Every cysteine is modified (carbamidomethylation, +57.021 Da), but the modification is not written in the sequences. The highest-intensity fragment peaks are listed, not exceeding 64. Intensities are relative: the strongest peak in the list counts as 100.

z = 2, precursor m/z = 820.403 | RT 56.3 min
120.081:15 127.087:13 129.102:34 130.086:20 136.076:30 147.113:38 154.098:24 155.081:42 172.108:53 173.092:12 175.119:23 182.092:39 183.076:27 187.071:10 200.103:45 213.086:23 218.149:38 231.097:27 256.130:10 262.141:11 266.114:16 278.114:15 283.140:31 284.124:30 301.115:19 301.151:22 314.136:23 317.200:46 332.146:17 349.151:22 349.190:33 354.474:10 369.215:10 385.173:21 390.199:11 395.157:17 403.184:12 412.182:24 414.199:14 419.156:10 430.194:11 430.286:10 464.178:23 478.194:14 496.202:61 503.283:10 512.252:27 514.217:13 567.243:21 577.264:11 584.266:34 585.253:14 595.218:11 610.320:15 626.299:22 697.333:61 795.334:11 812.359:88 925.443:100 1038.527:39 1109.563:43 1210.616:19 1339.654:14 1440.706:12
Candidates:
#1 QATETAILN(deam)ANYMAK | 99%
Modifications: deamidation on N9
Elemental formula: C70H114N18O25S
Monoisotopic mass: 1638.7923 Da
Intensity explained: 76%
Species: Homo sapiens
Precursor neutral mass: 1638.791 Da
Order taken from the database: Q1-A2
Identified fragments: 147.113 = y1, 218.149 = y2, 349.190 = y3, 512.252 = y4, 626.299 = y5, 697.333 = y6, 812.359 = y7, 925.443 = y8, 1038.527 = y9, 1109.563 = y10, 1210.616 = y11, 1339.654 = y12, 1440.706 = y13, 200.103 = b2, 301.151 = b3, 430.194 = b4, 129.102 = y1-H2O, 130.086 = y1-NH3, 795.334 = y7-NH3, 182.092 = b2-H2O, 183.076 = b2-NH3, 283.140 = b3-H2O, 284.124 = b3-NH3, 412.182 = b4-H2O, 514.217 = b5-NH3, 584.266 = b6-H2O, 585.253 = b6-NH3, 172.108 = a2, 155.081 = int(AT-H2O), 173.092 = int(AT), 187.071 = int(N(deam)A), 213.086 = int(TE-H2O), 231.097 = int(TE), 278.114 = int(NY), 301.115 = int(N(deam)AN), 314.136 = int(TET-H2O), 332.146 = int(TET), 349.151 = int(ANY), 403.184 = int(ATET), 414.199 = int(LN(deam)AN), 464.178 = int(N(deam)ANY), 136.076 = imm(Y)

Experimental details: The sample was prepared from Homo sapiens. Sample details: clinical group: histologically normal; time: adult; material: liver; extract: basic reversed-phase peptide fractionation; method: basic reversed-phase fractionation, LTQ Orbitrap Elite; fraction: 03. The proteins had been digested by trypsin. Acquired with HCD fragmentation.